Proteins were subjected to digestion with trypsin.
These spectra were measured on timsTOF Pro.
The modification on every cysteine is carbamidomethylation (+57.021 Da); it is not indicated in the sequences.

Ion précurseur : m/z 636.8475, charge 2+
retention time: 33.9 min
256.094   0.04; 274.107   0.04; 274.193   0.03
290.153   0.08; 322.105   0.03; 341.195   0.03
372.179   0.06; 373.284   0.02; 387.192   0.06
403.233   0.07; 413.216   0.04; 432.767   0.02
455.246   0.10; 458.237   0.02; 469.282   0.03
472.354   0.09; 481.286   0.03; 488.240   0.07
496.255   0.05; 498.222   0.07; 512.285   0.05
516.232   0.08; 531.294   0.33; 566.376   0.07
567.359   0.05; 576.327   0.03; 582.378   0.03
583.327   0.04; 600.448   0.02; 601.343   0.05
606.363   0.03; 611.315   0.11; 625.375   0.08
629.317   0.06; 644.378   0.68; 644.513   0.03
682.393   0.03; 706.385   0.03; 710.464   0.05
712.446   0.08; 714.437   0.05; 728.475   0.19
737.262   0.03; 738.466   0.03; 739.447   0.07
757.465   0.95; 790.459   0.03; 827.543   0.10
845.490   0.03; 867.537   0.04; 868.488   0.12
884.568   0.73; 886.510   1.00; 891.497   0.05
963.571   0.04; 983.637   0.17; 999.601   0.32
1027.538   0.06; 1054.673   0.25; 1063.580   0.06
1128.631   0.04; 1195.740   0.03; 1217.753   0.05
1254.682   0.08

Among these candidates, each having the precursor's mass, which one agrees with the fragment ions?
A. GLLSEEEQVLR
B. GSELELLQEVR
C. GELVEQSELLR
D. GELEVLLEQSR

Answer: B

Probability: 99%
Peak assignments:
ion	m/z
b3-18	256.09
b3	274.11
y2	274.19
ELE internal	372.18
b4	387.19
y3	403.23
a5	488.24
b5-18	498.22
b5	516.23
y4	531.29
b6-18	611.32
b6	629.32
y5	644.38
y6-18	739.45
y6	757.47
y7-18	868.49
y7	886.51
y8	999.60
y9	1128.63
Probably co-isolated: AFAVGVQQVLLK (2+, m/z 636.89): b3 290.15, y3 373.28, y4 472.35, y6 728.48, y7 827.54, y8 884.57, y9 983.64, y10 1054.67